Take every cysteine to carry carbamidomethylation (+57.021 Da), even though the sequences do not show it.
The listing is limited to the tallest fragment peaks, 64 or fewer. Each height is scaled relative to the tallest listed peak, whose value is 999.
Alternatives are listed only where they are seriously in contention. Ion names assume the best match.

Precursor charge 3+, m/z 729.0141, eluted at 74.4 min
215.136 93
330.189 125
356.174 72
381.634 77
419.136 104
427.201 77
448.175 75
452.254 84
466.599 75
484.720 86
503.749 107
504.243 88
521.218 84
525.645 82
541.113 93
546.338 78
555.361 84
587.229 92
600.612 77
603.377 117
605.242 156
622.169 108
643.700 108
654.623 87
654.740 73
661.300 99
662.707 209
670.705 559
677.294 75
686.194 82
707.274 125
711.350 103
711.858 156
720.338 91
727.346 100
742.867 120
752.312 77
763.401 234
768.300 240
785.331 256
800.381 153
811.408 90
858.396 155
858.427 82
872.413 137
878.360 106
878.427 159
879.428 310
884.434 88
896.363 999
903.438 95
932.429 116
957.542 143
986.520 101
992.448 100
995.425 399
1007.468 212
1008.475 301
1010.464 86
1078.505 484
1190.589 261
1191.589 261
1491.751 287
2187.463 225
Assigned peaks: {"y5": 603.38, "y6 +C": 763.40, "y7 +D": 878.43, "y8^2 +Q": 503.75, "y10 +LA": 1190.59, "b5": 605.24, "b6 +Y": 768.30, "b7 +Q": 896.36, "b8 +V": 995.43, "b4-H2O": 427.20, "b5-H2O": 587.23, "b7-H2O": 878.36, "a3": 330.19, "y10+i": 1191.59}
Peptide: M[Oxidation]PLSCYQVLAQDCTIELK - fairly confident
PTMs: oxidation on M1
Intensity explained: 33%
Backbone bonds with an ion: 8 of 17
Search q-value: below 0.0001
Neutral mass: 2184.020 Da

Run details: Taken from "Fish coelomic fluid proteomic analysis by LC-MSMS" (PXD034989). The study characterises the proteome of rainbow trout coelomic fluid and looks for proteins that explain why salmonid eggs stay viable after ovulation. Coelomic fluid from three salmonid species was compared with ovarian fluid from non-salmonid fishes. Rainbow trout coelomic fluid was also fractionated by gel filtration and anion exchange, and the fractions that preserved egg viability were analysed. Proteolytic enzyme: trypsin. Run on timsTOF Pro.